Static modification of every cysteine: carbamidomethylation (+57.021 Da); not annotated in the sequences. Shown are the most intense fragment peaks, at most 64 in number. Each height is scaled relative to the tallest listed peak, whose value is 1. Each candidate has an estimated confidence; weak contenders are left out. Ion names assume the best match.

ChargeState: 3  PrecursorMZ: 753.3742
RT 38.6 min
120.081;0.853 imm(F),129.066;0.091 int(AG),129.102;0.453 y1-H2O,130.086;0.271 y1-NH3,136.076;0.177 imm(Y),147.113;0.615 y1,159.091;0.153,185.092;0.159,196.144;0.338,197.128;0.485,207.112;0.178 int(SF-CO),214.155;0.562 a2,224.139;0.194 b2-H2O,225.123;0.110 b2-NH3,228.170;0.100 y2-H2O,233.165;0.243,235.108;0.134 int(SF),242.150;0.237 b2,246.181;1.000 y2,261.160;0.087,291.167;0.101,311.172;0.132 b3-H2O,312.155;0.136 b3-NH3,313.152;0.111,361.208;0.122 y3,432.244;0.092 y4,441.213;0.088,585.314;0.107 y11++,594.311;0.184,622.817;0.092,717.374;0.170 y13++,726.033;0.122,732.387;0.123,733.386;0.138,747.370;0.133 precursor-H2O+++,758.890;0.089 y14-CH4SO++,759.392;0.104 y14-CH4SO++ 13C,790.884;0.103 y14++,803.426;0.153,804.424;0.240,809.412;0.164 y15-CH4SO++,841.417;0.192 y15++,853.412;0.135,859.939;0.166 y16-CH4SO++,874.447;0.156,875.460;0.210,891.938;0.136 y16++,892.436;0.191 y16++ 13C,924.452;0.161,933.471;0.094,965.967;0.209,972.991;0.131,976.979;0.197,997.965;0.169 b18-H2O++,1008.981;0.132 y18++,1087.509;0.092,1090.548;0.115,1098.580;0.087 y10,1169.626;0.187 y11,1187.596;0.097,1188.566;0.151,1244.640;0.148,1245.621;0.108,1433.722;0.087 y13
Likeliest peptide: QLSFTTM[+15.9949]TYAGDRPQLADVK
Assignment confidence: almost certain
Modified residues: oxidation on M7 | Mass error: -1.8 ppm | Intensity explained: 61% | Bond coverage: 11 of 19 | Order not shown by the fragments: Q1-L2, S3-F4, T8-Y9, G11-L16

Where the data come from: Proteolytic enzyme: trypsin. Instrument: Q Exactive (fragmentation by HCD).